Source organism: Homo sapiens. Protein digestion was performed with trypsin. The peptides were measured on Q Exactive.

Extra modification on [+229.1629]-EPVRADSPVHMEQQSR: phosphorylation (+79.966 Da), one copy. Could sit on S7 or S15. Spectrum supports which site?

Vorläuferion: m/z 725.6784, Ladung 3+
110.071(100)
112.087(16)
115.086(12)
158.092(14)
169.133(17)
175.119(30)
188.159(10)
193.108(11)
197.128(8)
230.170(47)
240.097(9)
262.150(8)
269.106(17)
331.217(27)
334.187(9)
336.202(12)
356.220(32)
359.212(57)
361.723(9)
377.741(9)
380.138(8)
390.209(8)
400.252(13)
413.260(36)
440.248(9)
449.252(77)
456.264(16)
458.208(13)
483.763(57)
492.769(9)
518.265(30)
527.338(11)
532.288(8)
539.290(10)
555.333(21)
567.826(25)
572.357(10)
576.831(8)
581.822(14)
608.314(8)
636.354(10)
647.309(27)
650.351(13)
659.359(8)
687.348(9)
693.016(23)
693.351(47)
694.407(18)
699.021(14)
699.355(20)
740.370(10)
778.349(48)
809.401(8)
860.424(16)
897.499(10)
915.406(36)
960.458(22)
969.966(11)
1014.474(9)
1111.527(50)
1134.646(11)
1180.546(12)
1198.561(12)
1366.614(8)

It is on S7, making the peptide [+229.1629]-EPVRADS[+79.9663]PVHMEQQSR. There is a fit between y6 at 778.349, y7 at 915.406 and y9 at 1111.527 and S7, and none between y6 at 778.349, y7 at 915.406 and y9 at 1111.527 and S15.

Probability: 0.99
Peak annotations: 175.12 [y1], 262.15 [y2], 390.21 [y3], 518.27 [y4], 647.31 [y5], 778.35 [y6], 915.41 [y7], 458.21 [y7++], 1014.47 [y8], 1111.53 [y9], 359.21 [b1], 456.26 [b2], 555.33 [b3], 356.22 [b4++], 897.50 [b6], 449.25 [b6++], 158.09 [y1-NH3], 1180.55 [y10-H3PO4], 1366.61 [y12-H3PO4], 694.41 [b4-NH3], 440.25 [b6-H2O++], 483.76 [b7-H3PO4++], 532.29 [b8-H3PO4++], 581.82 [b9-H3PO4++], 650.35 [b10-H3PO4++], 331.22 [a1], 527.34 [a3], 693.02 [precursor-H3PO4+++], 169.13 [internal PV-CO], 197.13 [internal PV], 269.11 [internal HM], 334.19 [internal PVH], 539.29 [internal PVRAD], 110.07 [Imm-H], 112.09 [Imm-R-NH3], 230.17 [cleaved tag], 693.35 [precursor-H3PO4+++ isotope]